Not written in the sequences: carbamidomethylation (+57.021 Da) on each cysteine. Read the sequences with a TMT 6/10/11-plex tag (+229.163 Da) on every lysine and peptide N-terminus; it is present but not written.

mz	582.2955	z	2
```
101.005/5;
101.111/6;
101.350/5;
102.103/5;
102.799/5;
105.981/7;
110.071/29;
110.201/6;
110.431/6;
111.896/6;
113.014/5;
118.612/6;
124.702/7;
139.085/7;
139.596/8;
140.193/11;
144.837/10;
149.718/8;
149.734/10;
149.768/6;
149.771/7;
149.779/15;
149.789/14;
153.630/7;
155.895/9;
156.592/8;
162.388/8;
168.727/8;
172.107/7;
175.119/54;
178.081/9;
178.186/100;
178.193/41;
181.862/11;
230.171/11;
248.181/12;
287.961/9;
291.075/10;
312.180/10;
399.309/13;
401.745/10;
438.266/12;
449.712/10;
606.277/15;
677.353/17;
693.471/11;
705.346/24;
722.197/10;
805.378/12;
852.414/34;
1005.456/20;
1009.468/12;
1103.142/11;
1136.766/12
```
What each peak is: imm. H 110.071, y1 175.119, intact tag 230.171, y2 312.180, b3 606.277, a4 677.353, b4 705.346, y6 805.378, b5 852.414
Putative peptide: ESCVFHR
Assignment confidence: 0.95
PTMs: only the fixed ones; Elemental formula: C47[13C]4H79N14[15N]O14S; Share of listed intensity explained: 28%; Cleavages seen: 5 of 6; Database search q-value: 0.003; Residues the ladder does not order: S2-C3

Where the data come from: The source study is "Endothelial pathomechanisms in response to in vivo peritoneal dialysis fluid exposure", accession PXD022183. Sample organism: Homo sapiens. The peptides result from digestion with trypsin. Fragment spectra were generated by HCD and measured on Q Exactive.